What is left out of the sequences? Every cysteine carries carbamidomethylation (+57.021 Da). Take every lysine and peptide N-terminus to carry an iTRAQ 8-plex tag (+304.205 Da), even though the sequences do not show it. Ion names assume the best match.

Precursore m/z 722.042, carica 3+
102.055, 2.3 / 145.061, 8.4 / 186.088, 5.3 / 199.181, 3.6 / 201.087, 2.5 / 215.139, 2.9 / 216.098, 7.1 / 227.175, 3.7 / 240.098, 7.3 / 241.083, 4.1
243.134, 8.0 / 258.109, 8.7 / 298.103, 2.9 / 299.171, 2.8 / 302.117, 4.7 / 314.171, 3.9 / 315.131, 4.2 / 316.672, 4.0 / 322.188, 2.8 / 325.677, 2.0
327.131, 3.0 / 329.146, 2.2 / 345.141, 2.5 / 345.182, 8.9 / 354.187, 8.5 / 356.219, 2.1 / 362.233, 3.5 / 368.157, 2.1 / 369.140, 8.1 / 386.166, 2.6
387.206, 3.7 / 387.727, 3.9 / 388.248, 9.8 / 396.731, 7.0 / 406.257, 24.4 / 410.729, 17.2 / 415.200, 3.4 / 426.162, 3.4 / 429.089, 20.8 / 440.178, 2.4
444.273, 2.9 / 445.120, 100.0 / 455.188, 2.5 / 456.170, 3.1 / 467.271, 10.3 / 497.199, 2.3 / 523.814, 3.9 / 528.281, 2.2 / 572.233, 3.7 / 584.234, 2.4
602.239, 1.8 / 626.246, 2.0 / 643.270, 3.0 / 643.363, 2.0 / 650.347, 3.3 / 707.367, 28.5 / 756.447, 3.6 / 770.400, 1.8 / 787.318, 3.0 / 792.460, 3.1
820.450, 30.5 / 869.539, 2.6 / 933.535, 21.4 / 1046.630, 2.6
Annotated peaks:
406.26  b1+ +T
650.35  b3+ +PM(ox)
707.37  b4+ +G
820.45  b5+ +L
933.54  b6+ +L
145.06  y2-H2O+
216.10  y3-H2O+
345.14  y4-H2O+
602.24  y6-H2O+
787.32  y8-H2O+
643.36  b4-CH4SO+
756.45  b5-CH4SO+
869.54  b6-CH4SO+
792.46  a5+
240.10  internal EAG-H2O
258.11  internal EAG
299.17  internal LGQ
302.12  internal PM(ox)G
314.17  internal LEA
315.13  internal GQE
329.15  internal QEA
356.22  internal LLE
368.16  internal QEQ-H2O
386.17  internal QEQ
415.20  internal PM(ox)GL
528.28  internal PM(ox)GLL
102.06  Imm-E
Interpretation: TPM(ox)GLLLEALGQEQEAGS
ID confidence: 90%
Calculated mass: 2163.1036 Da
Share of listed intensity explained: 40%
Bonds covered: 5 of 17
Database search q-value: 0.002

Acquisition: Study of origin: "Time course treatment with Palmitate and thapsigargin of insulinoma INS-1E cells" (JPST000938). Organism: Rattus rattus. Recorded for this sample: material: INS-1E insulinoma cells; strain: INS-1E. The digesting enzyme was trypsin. Spectra were acquired by HCD fragmentation; the instrument was LTQ Orbitrap Velos.